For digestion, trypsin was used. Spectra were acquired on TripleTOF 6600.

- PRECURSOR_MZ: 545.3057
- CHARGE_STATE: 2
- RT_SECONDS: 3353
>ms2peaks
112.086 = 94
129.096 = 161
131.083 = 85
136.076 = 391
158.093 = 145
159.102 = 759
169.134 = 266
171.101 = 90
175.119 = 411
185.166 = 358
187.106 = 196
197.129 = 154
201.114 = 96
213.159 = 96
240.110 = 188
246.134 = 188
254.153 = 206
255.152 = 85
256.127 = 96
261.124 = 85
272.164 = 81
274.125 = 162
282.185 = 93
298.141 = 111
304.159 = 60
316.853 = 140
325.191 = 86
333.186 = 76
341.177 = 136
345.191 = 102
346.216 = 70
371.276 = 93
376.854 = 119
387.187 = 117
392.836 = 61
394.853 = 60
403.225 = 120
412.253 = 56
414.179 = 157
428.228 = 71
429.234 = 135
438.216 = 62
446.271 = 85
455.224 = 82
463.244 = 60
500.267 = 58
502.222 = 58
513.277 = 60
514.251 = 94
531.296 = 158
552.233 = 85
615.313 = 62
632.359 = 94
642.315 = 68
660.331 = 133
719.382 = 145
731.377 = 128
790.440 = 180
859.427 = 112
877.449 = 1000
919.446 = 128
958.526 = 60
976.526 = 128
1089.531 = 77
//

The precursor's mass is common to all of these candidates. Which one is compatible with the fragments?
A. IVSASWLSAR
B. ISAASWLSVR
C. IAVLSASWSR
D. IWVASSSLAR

Answer: A
Matching b and y ions: 8 for A, 3 for B, 2 for C and 5 for D.

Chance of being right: 99%
Assignments: 112.086 -> immonium R-NH3; 158.093 -> y1-NH3; 175.119 -> y1; 185.166 -> a2; 213.159 -> b2; 282.185 -> b3-H2O; 333.186 -> y3; 446.271 -> y4; 615.313 -> y5-NH3; 632.359 -> y5; 719.382 -> y6; 859.427 -> y8-H2O; 877.449 -> y8; 976.526 -> y9